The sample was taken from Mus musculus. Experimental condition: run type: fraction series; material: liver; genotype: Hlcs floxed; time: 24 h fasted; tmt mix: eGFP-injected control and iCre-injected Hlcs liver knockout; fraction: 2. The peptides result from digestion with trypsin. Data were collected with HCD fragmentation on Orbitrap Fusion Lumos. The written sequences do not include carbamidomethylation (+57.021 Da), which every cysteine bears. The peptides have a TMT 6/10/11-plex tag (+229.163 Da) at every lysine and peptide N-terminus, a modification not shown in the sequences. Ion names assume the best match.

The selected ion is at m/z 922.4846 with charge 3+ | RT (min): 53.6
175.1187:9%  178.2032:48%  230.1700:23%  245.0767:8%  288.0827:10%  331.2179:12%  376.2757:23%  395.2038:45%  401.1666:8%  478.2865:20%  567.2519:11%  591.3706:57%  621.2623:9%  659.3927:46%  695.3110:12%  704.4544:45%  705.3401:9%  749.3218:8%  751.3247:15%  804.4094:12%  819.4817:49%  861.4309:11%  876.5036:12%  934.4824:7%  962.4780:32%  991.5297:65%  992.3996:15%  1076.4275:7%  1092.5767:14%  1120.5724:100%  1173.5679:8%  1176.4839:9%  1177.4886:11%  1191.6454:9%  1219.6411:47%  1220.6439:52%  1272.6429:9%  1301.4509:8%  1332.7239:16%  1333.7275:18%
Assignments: 376.2757 (y1), 659.3927 (y4), 705.3401 (b4), 804.4094 (b5), 861.4309 (b6), 962.4780 (b7), 1173.5679 (b10), 1272.6429 (b11), 934.4824 (a7), 230.1700 (whole tag)
Possible peptides:
* SDWSVGTPGGVQEITYTVPADK, fairly confident
Elemental formula: C118[13C]8H195N27[15N]2O40
Share of listed intensity explained: 19%
Bond coverage: 8 of 21
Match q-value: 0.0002
Protein match: Far upstream element (FUSE) binding protein 3 (Fubp3, Q3TIX6)
Observed mass: 2764.432 Da
Residues the ladder does not order: S1-S4, P8-G10, Q12-V18, P19-D21